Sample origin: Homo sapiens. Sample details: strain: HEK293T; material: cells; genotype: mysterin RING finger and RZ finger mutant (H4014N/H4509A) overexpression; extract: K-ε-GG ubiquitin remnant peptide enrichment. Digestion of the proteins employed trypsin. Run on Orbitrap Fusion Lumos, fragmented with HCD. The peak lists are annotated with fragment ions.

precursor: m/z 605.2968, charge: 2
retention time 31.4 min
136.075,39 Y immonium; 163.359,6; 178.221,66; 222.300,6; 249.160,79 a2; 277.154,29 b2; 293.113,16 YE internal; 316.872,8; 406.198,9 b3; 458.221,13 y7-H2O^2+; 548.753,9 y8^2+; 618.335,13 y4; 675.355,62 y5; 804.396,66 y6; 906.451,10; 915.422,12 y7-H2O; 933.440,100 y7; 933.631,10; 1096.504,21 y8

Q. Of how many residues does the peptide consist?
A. 9 amino acid residues.

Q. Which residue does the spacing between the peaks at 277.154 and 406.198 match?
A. The two peaks differ by 129.044; this matches glutamate (E), residue mass 129.043.

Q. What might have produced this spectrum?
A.
#1 LYEEGSNK(+114.04)R [99%]

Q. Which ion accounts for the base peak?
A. The m/z 933.440 peak is y7, meaning the last 7 residues (EEGSNKR), charge 1+.

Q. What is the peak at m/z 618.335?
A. The ion at m/z 618.335 is y4, corresponding to the last 4 residues (SNKR), charge 1+.